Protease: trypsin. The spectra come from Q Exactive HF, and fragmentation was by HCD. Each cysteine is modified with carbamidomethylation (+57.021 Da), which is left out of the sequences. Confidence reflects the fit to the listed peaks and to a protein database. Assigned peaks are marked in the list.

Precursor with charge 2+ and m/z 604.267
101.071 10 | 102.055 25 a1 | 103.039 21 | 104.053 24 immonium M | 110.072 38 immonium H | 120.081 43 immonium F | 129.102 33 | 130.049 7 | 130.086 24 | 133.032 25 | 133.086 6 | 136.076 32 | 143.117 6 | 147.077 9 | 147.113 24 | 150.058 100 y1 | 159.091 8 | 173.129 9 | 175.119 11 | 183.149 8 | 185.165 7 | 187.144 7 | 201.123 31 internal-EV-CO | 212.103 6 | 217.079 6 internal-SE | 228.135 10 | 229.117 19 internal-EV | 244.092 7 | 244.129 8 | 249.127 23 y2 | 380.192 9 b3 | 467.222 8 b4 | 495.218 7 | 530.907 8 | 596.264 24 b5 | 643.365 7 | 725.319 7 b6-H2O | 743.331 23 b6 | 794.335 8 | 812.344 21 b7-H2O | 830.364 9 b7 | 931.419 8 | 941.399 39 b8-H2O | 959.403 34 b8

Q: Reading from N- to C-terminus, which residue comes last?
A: Methionine (M).

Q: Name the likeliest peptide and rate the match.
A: ELHSEFSEVM [high]